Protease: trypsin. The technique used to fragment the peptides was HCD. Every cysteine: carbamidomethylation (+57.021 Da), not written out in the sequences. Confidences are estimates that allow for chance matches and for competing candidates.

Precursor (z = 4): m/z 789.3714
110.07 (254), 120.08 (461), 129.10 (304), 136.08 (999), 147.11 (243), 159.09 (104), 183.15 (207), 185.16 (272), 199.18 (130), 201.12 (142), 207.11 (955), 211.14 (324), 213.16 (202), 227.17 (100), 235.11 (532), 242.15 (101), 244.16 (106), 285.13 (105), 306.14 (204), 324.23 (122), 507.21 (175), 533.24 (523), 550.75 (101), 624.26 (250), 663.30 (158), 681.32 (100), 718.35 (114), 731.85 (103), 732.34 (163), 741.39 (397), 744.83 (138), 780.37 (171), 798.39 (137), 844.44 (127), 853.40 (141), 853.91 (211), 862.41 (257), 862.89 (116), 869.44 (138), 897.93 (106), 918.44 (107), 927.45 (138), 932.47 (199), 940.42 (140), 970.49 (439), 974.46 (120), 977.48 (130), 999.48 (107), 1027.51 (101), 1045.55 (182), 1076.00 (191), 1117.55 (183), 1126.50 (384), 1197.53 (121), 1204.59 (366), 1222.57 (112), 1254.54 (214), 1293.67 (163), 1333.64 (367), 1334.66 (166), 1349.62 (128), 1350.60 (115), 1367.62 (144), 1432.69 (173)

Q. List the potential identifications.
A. AYAANSHQEQM(+15.99)LAQYVESFTQGSIEAHK
Certainty: 99%

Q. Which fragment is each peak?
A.
Imm-Y 136.08
a2 207.11
b2 235.11
Imm-F 120.08
y9 970.49
y7 741.39
y12 1333.64
y11 1204.59
y1-H2O 129.10
y15^2 862.41
Imm-H 110.07
b11^2 624.26
y1 147.11
y15-NH3^2 853.91
b3 306.14
y10 1117.55
y13 1432.69
internal SI 201.12
y15-H2O^2 853.40
y8 869.44
y14^2 798.39
y16^2 897.93
b10^2 550.75

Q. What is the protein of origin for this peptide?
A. Dipeptidyl peptidase 3 (Dpp3, Q99KK7, Mus musculus), residues 267 to 294 (shared; other genes: 1).

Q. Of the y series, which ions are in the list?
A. y1, y7, y8, y9, y10, y11, y12, y13, y14, y15 and y16.

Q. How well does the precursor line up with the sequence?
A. That is an error of +3.3 ppm, since the calculated m/z is 789.3688.

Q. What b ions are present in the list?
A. b2, b3, b10 and b11.